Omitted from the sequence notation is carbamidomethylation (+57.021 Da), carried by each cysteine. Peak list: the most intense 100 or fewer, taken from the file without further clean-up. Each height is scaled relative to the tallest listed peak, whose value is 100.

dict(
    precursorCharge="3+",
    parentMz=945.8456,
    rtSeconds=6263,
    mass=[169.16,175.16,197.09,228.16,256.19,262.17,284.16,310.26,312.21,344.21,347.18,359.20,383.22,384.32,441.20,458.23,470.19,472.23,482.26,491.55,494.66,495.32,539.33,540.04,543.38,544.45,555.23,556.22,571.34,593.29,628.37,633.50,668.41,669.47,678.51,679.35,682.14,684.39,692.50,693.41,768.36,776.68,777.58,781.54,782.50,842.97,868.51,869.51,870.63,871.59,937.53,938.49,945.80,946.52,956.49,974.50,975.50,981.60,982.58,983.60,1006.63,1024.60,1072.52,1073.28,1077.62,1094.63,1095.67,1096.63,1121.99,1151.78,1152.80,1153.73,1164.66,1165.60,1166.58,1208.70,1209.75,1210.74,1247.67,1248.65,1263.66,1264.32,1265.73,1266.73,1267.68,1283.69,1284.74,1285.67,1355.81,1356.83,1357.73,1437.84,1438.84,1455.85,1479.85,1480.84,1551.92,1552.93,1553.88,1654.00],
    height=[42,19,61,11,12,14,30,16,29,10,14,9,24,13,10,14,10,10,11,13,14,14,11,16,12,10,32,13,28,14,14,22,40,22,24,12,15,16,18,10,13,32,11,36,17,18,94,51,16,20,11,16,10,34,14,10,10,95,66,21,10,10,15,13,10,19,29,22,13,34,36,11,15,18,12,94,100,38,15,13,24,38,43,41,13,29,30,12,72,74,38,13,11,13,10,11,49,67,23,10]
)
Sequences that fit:
1. VPIPWVSGTSASTPVFGGILSLINEHR picked at isotope +1 (low, 45%)
2. VPIPWVSGTSASTPVFGGILSLIN(deam)EHR (very low, 15%)
A deamidated peptide is hard to tell from a heavier isotope of the unmodified one.
Precursor neutral mass: 2834.515 Da (M+1 peak)
Ion assignments (top candidate): 981.60 [y8]; 1208.70 [y11]; 868.51 [y7]; 1356.83 [y12+i]; 1355.81 [y12]; 982.58 [y8+i]; 197.09 [b2]; 869.51 [y7+i]; 1551.92 [y14]; 1265.73 [b13-H2O]; 169.16 [a2]; 1266.73 [b13-H2O+i]; 668.41 [y5]; 781.54 [y6]; 1151.78 [y10]; 776.68 [y14^2]; 555.23 [y4]; 1283.69 [b13]; 312.21 [y2]; 1095.67 [b11]; 678.51 [y12^2]; 633.50 [b13-H2O^2 or y18^3]; 1096.63 [b11+i]; 669.47 [y5+i]; 175.16 [y1]; 1094.63 [y9]; 692.50 [b6]; 782.50 [y6+i]; 310.26 [b3]; 682.14 [b14-H2O^2]; 1164.66 [b12-H2O]; 593.29 [b5]; 491.55 [y8^2]; 556.22 [y4+i]; 1121.99 [y22^2]; 1437.84 [y13-NH3]; 937.53 [b9]; 1480.84 [b15+i]; 1438.84 [y13-NH3+i]; 441.20 [y3]; 693.41 [b6+i]; 1479.85 [b15]; 1024.60 [b10]; 1077.62 [b11-H2O or y9-NH3]; 1006.63 [b10-H2O]

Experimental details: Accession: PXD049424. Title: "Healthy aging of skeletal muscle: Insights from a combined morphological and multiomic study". Derived from Homo sapiens. Experimental condition: material: skeletal muscle biopsy; clinical group: healthy (no neuromuscular disorder); extract: whole tissue protein lysate, tryptic digest. Enzyme used for proteolysis: trypsin. Run on Orbitrap Fusion Lumos, fragmented with HCD. Fragment m/z values are accurate only to about 0.5.